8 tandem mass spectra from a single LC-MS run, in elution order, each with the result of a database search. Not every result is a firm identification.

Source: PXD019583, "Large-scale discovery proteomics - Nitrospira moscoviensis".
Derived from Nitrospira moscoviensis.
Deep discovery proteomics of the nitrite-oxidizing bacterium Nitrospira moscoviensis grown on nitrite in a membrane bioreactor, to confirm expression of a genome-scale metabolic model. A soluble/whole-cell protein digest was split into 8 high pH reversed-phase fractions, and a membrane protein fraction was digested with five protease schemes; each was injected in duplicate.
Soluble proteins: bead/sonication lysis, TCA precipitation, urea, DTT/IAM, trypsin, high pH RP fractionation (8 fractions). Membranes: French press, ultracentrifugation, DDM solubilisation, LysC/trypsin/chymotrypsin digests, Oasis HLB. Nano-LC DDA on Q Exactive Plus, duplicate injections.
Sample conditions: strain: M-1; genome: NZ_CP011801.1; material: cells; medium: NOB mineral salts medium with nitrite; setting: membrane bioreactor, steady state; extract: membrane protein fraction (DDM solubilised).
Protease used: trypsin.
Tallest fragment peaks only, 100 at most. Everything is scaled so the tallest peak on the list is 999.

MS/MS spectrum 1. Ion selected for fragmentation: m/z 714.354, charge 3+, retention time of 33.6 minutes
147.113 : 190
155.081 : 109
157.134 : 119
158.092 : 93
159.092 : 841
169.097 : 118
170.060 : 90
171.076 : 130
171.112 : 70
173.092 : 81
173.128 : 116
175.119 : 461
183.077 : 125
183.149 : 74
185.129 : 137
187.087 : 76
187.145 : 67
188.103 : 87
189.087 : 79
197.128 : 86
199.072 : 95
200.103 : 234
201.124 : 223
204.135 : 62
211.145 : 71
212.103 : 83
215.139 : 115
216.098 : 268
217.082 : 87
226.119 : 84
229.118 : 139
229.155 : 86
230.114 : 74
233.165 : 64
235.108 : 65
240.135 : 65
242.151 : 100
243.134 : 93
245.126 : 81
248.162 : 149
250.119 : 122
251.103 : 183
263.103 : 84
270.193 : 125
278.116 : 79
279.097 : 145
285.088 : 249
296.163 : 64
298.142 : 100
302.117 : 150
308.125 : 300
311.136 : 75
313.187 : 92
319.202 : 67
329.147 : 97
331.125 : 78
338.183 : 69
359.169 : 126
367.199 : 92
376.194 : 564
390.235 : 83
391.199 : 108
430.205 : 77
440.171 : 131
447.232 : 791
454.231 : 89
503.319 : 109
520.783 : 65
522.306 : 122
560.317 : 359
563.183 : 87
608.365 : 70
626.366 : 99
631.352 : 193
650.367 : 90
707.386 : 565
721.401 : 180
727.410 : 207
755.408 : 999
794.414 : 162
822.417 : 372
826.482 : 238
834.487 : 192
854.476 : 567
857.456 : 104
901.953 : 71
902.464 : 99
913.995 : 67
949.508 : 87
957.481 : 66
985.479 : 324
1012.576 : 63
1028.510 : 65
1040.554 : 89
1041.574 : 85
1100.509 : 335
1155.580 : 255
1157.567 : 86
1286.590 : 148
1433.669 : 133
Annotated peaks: 175.12 is y_1 +R, 376.19 is y_4 +GGS, 447.23 is y_5 +A, 560.32 is y_6 +L, 707.39 is y_7 +F, 822.42 is y_8 +D, 985.48 is y_9 +Y, 1100.51 is y_10 +D, 1286.59 is y_11 +W, 270.19 is b_2 +RL, 626.37 is b_6, 755.41 is b_7 +E, 854.48 is b_8 +V, 1040.55 is b_9 +W, 520.78 is b_9(2+), 1155.58 is b_10 +D, 1433.67 is b_12 +YD, 158.09 is y_1-NH3, 245.13 is y_2-NH3, 359.17 is y_4-NH3, 430.21 is y_5-NH3, 727.41 is a_7, 826.48 is a_8, 157.13 is internal LA-CO, 183.15 is internal LP-CO, 185.13 is internal LA, 201.12 is internal EV-CO, 211.15 is internal LP, 229.12 is internal EV, 235.11 is internal DF-CO, 242.15 is internal LAG, 251.10 is internal DY-CO, 263.10 is internal DF, 279.10 is internal DY, 302.12 is internal WD, 159.09 is immonium W
Proposed peptide: RLPTGTEVWDYDFLAGGSR as its M+1 isotope
Certainty: 0.99

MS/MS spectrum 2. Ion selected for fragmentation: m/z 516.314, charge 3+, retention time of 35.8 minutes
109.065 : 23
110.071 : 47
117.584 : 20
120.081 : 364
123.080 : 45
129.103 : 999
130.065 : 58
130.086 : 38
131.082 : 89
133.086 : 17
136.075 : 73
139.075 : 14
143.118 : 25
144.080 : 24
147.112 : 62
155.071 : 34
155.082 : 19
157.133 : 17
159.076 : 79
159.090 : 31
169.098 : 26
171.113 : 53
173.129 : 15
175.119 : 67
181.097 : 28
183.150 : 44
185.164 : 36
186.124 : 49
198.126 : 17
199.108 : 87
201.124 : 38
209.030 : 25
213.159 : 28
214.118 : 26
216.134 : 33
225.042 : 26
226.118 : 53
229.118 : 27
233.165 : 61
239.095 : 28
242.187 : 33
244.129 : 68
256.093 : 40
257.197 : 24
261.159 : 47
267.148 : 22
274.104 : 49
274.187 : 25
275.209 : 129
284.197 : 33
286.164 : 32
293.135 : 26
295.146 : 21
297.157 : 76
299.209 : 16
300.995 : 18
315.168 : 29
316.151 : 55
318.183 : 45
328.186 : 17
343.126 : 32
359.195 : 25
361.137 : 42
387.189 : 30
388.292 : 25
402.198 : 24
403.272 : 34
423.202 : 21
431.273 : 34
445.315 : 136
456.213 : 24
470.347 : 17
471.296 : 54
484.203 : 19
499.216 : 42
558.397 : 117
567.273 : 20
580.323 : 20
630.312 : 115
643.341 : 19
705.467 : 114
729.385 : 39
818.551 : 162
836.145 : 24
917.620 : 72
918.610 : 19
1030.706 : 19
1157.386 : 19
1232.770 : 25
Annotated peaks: 147.11 is y_1 +K, 275.21 is y_2 +K, 388.29 is y_3 +L, 445.32 is y_4 +G, 558.40 is y_5 +L, 705.47 is y_6 +F, 818.55 is y_7 +L, 917.62 is y_8 +V, 1030.71 is y_9 +L, 1232.77 is y_11 +SD, 244.13 is b_2 +[+57.0215]-VS, 315.17 is b_3 +A, 402.20 is b_4 +S, 630.31 is b_6 +DL, 729.39 is b_7 +V, 130.09 is y_1-NH3, 257.20 is y_2-H2O, 226.12 is b_2-H2O, 297.16 is b_3-H2O, 499.22 is b_5-H2O, 129.10 is a_1, 216.13 is a_2, 131.08 is internal SA-CO, 143.12 is internal LG-CO, 159.08 is internal SA, 171.11 is internal LG, 185.16 is internal LV-CO, 201.12 is internal DL-CO, 213.16 is internal LV, 229.12 is internal DL, 233.17 is internal LF-CO, 242.19 is internal LK, 256.09 is internal ASD-H2O, 261.16 is internal LF, 274.10 is internal ASD, 284.20 is internal LGL, 299.21 is internal GLK, 316.15 is internal SDL, 318.18 is internal FLG, 328.19 is internal DLV, 361.14 is internal SASD, 387.19 is internal ASDL, 120.08 is immonium F
Proposed peptide: [+57.0215]-VSASDLVLFLGLKK
Certainty: 0.70
Next best: something unlisted [0.30]

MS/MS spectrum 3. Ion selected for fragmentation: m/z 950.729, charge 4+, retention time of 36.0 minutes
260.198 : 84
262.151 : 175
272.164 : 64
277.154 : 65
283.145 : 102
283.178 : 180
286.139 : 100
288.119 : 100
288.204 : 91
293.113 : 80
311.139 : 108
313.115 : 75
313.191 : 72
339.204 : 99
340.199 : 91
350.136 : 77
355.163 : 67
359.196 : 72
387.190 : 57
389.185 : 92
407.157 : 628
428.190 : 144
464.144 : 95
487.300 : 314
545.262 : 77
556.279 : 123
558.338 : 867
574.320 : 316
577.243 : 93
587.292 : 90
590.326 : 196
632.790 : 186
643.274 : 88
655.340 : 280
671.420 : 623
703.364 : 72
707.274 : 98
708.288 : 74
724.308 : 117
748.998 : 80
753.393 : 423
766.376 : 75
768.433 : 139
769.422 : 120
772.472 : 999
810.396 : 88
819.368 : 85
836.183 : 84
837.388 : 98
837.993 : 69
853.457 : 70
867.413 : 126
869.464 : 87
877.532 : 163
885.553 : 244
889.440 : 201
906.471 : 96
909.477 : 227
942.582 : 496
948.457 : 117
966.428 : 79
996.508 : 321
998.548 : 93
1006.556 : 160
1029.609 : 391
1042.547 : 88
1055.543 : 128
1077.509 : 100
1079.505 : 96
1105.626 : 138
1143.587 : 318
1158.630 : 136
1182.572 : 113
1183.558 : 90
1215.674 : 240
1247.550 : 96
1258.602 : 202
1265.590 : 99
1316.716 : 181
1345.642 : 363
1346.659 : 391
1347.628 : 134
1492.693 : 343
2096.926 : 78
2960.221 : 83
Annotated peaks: 487.30 is y_4, 558.34 is y_5 +A, 671.42 is y_6 +I, 772.47 is y_7 +T, 885.55 is y_8 +L, 942.58 is y_9 +G, 1029.61 is y_10 +S, 1215.67 is y_12 +GE, 1316.72 is y_13 +T, 724.31 is b_6, 837.39 is b_7 +L, 707.27 is b_6-NH3, 819.37 is b_7-H2O, 1247.55 is b_12-NH3, 272.16 is internal LTG, 283.18 is internal PGK, 288.12 is internal TGE, 313.19 is internal IAQ, 340.20 is internal PGKG, 359.20 is internal SGLT, 387.19 is internal ESGL, 464.14 is internal SDNM[+15.9949]
Proposed peptide: ISDNM[+15.9949]FLGANNAFSSEPGKGTDVLTGESGLTIAQIAR as its M+2 isotope
Certainty: 0.90

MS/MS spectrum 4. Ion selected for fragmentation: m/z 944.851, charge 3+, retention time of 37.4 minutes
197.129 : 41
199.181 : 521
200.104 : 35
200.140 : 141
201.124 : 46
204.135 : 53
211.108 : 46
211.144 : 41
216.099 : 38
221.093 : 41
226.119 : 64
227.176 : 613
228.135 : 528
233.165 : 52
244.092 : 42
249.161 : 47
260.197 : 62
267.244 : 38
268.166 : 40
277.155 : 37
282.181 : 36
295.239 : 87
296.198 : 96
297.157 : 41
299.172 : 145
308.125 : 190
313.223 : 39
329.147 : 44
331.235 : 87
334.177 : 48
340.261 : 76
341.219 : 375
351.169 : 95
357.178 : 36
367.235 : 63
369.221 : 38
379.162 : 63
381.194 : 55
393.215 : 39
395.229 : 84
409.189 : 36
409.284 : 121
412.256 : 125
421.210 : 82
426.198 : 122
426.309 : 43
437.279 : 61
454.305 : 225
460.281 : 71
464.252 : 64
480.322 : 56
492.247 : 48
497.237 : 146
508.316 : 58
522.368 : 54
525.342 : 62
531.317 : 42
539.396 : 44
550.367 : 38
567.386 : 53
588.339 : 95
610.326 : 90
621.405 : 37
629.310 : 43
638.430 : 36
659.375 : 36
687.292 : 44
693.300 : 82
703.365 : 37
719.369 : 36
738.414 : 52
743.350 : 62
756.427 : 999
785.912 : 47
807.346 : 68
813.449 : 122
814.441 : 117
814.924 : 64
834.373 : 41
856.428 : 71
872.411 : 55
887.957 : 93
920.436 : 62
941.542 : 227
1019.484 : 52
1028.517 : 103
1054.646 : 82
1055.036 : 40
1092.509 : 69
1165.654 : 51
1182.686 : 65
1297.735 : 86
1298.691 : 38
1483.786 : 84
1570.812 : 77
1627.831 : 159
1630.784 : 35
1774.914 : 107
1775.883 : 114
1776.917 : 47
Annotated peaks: 260.20 is y_2 +LK, 331.24 is y_3 +A, 460.28 is y_4 +E, 531.32 is y_5 +A, 588.34 is y_6 +G, 659.38 is y_7 +A, 756.43 is y_8 +P, 941.54 is y_9 +K[+57.0215], 1054.65 is y_10 +L, 1182.69 is y_11 +Q, 1297.74 is y_12 +D, 1483.79 is y_14 +GE, 1570.81 is y_15 +S, 785.91 is y_15(2+), 1627.83 is y_16 +G, 1774.91 is y_17 +F, 887.96 is y_17(2+), 227.18 is b_2 +LL, 340.26 is b_3 +I, 454.31 is b_4 +N, 567.39 is b_5 +L, 638.43 is b_6 +A, 313.22 is y_3-H2O, 738.41 is y_8-H2O, 1165.65 is y_11-NH3, 437.28 is b_4-NH3, 550.37 is b_5-NH3, 621.41 is b_6-NH3, 199.18 is a_2, 426.31 is a_4, 539.40 is a_5, 200.10 is internal AGA, 200.14 is internal IN-CO, 216.10 is internal ASG, 221.09 is internal GY, 226.12 is internal PAG, 228.14 is internal IN, 244.09 is internal DQ, 249.16 is internal YL-CO, 277.16 is internal YL, 297.16 is internal PAGA, 299.17 is internal NLA, 308.13 is internal SGY, 329.15 is internal AGAE, 334.18 is internal GYL, 341.22 is internal LIN, 357.18 is internal DQL, 379.16 is internal ASGY, 412.26 is internal INLA, 421.21 is internal SGYL, 426.20 is internal PAGAE, 497.24 is internal PAGAEA
Proposed peptide: LLINLASGYLFGSGEDQLK[+57.0215]PAGAEALK
Certainty: 0.75
Next best: something unlisted [0.25]

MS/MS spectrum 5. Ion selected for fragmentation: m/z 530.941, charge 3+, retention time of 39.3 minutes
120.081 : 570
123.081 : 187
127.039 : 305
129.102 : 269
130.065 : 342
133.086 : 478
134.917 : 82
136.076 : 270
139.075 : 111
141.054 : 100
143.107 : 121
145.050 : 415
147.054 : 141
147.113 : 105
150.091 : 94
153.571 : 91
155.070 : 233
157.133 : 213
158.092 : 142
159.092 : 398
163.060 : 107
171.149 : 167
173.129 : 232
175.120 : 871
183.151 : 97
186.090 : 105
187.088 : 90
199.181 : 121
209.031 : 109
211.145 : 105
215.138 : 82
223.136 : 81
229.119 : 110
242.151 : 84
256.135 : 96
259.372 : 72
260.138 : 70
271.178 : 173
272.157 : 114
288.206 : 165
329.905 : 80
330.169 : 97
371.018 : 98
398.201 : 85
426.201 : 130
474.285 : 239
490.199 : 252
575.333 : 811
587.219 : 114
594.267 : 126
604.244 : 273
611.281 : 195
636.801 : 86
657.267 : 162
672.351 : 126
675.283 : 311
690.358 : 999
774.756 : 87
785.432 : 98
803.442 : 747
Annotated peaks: 175.12 is y_1 +R, 288.21 is y_2 +I, 474.29 is y_3 +W, 575.33 is y_4 +T, 690.36 is y_5 +D, 803.44 is y_6 +L, 490.20 is b_5, 604.24 is b_6 +N, 675.28 is b_7 +A, 158.09 is y_1-NH3, 271.18 is y_2-NH3, 672.35 is y_5-H2O, 785.43 is y_6-H2O, 426.20 is b_5-CH4SO, 587.22 is b_6-NH3, 611.28 is b_7-CH4SO, 657.27 is b_7-H2O, 186.09 is internal NA, 229.12 is internal LD, 330.17 is internal LDT, 159.09 is immonium W
Proposed peptide: M[+15.9949]N[+0.9840]GGINALLDTWIR
Certainty: 0.90

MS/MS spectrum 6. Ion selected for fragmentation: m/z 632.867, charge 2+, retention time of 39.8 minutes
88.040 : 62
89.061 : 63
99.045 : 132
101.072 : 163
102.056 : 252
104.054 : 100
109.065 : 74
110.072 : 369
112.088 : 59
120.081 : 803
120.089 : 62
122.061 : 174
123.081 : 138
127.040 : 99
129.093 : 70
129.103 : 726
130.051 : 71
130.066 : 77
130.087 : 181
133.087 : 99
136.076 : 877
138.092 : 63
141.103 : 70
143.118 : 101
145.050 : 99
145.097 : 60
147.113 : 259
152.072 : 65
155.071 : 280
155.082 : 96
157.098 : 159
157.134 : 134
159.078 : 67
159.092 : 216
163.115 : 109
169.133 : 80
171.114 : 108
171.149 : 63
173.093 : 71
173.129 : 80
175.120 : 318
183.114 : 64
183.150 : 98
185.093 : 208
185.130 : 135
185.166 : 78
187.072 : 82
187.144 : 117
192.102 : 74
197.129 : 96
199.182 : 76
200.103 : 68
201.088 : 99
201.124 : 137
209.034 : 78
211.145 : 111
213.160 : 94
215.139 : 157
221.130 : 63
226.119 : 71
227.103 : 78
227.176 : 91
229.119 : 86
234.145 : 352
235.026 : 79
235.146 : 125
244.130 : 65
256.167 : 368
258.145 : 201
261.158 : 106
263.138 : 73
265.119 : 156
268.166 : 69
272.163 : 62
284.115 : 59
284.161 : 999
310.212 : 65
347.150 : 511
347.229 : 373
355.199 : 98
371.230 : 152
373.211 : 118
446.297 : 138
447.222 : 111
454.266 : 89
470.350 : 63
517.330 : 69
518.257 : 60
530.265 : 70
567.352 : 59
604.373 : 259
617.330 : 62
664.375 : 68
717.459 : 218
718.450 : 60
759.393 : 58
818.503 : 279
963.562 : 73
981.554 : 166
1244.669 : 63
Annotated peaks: 147.11 is y_1 +K, 234.15 is y_2 +S, 347.23 is y_3 +L, 446.30 is y_4 +V, 517.33 is y_5 +A, 604.37 is y_6 +S, 717.46 is y_7 +L, 818.50 is y_8 +T, 981.55 is y_9 +Y, 185.09 is b_2 +[+27.9949]-GV, 284.16 is b_3 +V, 447.22 is b_4 +Y, 129.10 is y_1-H2O, 130.09 is y_1-NH3, 963.56 is y_9-H2O, 530.27 is b_5-H2O, 157.10 is a_2, 256.17 is a_3, 258.15 is internal SAV, 272.16 is internal LSA, 371.23 is internal LSAV, 373.21 is internal TLSA, 136.08 is immonium Y
Proposed peptide: [+27.9949]-GVVYTLSAVLSK
Certainty: 0.85
Next best: something unlisted [0.15]

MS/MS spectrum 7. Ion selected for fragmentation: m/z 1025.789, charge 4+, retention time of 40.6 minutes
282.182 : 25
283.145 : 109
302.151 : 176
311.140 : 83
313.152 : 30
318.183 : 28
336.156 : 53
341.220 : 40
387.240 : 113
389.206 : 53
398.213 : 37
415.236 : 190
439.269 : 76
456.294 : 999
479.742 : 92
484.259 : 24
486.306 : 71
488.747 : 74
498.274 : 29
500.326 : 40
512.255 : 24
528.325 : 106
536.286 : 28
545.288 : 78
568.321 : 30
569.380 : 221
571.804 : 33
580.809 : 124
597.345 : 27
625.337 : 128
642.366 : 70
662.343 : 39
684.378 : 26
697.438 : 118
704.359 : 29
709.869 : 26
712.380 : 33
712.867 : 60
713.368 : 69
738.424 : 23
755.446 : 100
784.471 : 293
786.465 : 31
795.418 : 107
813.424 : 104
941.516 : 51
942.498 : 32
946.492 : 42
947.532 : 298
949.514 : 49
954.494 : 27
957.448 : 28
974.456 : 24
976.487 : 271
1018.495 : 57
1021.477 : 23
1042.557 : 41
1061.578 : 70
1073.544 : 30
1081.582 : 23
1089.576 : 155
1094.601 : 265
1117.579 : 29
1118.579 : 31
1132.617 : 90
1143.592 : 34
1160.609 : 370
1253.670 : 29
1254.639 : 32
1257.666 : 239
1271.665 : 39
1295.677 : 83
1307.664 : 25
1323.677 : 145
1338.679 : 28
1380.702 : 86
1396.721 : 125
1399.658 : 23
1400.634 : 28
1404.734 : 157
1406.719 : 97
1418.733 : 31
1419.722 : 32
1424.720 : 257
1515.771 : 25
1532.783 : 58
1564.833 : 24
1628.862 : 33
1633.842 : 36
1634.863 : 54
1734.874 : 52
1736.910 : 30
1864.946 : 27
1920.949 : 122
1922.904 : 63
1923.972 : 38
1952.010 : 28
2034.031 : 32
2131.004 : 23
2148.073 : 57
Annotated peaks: 456.29 is y_4, 569.38 is y_5 +I, 697.44 is y_6 +Q, 784.47 is y_7 +S, 947.53 is y_8 +Y, 1094.60 is y_9 +F, 1257.67 is y_10 +Y, 1404.73 is y_11 +F, 1532.78 is y_12 +Q, 1633.84 is y_13 +T, 1734.87 is y_14 +T, 1920.95 is y_16 +GE, 2034.03 is y_17 +L, 2148.07 is y_18 +N, 568.32 is b_5, 625.34 is b_6 +G, 712.38 is b_7 +S, 813.42 is b_8 +T, 976.49 is b_9 +Y, 488.75 is b_9(2+), 1089.58 is b_10 +L, 545.29 is b_10(2+), 1160.61 is b_11 +A, 580.81 is b_11(2+), 1323.68 is b_12 +Y, 662.34 is b_12(2+), 1424.72 is b_13 +T, 712.87 is b_13(2+), 1952.01 is b_18, 439.27 is y_4-NH3, 1515.77 is y_12-NH3, 1634.86 is y_28-H2O(2+), 1864.95 is y_33-H2O(2+), 795.42 is b_8-H2O, 398.21 is b_8-H2O(2+), 479.74 is b_9-H2O(2+), 536.29 is b_10-H2O(2+), 1143.59 is b_11-NH3, 571.80 is b_11-H2O(2+), 1406.72 is b_13-H2O, 704.36 is b_13-NH3(2+), 1081.58 is b_20-NH3(2+), 597.35 is a_6, 684.38 is a_7, 1061.58 is a_10, 1132.62 is a_11, 1295.68 is a_12, 1396.72 is a_13, 282.18 is internal PIA, 283.15 is internal FY-CO, 302.15 is internal PGF, 311.14 is internal FY, 313.15 is internal PNT, 318.18 is internal GFL, 336.16 is internal AYT, 341.22 is internal LIN, 415.24 is internal PGFL, 642.37 is internal PGFLIN, 713.37 is b_13(2+) iso1
Proposed peptide: RVPNTGSTYLAYTPGFLINLGETTQFYFYSQIPIAR as its M+1 isotope
Certainty: 0.98

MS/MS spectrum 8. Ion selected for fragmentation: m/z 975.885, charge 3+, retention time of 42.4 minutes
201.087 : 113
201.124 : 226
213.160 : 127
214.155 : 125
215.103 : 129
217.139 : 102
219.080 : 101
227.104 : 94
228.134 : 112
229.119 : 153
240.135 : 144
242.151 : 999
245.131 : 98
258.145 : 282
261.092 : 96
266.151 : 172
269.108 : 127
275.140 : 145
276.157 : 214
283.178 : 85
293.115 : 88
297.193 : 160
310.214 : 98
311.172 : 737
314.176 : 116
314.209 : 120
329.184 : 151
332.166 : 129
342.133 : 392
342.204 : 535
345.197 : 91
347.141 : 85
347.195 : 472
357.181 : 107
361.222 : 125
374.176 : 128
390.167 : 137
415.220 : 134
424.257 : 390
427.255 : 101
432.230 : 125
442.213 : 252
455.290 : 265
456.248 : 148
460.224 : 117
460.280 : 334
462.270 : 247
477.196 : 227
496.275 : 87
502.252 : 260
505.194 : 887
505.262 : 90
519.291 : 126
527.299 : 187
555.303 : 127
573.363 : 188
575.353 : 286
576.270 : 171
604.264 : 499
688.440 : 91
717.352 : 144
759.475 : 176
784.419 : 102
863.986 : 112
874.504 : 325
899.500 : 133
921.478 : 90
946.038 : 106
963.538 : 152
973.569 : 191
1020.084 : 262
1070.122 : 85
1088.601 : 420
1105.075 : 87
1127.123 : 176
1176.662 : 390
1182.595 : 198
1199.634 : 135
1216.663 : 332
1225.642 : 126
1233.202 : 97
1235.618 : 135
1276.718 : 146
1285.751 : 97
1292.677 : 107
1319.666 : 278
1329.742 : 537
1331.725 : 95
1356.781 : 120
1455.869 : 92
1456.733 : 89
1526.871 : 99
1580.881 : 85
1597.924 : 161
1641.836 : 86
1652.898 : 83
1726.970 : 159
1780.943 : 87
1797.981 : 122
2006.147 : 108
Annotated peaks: 276.16 is y_2 +EK, 347.20 is y_3 +A, 460.28 is y_4 +L, 573.36 is y_5 +L, 1285.75 is y_11, 1356.78 is y_12 +A, 1455.87 is y_13 +V, 1526.87 is y_14 +A, 1597.92 is y_15 +A, 1726.97 is y_16 +E, 863.99 is y_16(2+), 1797.98 is y_17 +A, 899.50 is y_17(2+), 963.54 is y_18(2+) +Q, 1020.08 is y_19(2+) +L, 1127.12 is y_21(2+) +DV, 1176.66 is y_22(2+) +V, 1233.20 is y_23(2+) +I, 1276.72 is y_24(2+) +S, 242.15 is b_3 +AGI, 460.22 is b_5 +MS, 258.15 is y_2-H2O, 329.18 is y_3-H2O, 1580.88 is y_15-NH3, 442.21 is b_5-H2O, 555.30 is b_6-H2O, 214.16 is a_3, 432.23 is a_5, 332.17 is internal IMS, 415.22 is internal SIVD, 427.26 is internal IVDV, 456.25 is internal DVLQ
Proposed peptide: AGIMSIVDVLQAEAAVASRVEQILLAEK as its M+1 isotope
Certainty: 0.99